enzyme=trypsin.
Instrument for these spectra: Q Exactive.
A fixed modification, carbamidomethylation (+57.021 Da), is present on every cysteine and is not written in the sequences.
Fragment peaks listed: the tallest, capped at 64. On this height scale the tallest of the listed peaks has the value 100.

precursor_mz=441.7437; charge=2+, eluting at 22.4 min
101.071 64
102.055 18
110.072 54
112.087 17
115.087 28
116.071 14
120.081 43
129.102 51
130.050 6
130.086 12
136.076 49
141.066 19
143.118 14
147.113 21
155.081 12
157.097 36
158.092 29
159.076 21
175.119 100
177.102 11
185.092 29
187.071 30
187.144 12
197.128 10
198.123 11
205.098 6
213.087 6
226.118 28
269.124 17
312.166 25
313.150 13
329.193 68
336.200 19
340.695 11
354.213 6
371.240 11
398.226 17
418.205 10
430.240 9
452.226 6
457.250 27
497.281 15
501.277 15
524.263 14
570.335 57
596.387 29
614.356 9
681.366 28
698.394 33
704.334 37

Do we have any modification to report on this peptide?
None to report.

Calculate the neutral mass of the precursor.
Neutral mass = 2 × (m/z − 1.00728) = 881.473 Da.

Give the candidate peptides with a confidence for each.
SPQLQPGR, probability 0.99

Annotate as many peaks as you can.
| m/z | ion |
|---|---|
| 175.119 | y1 |
| 329.193 | y3 |
| 457.250 | y4 |
| 570.335 | y5 |
| 698.394 | y6 |
| 398.226 | y7(2+) |
| 185.092 | b2 |
| 313.150 | b3 |
| 158.092 | y1-17 |
| 312.166 | y3-17 |
| 681.366 | y6-17 |
| 157.097 | a2 |
| 101.071 | imm(Q) |
| 112.087 | imm(R-17) |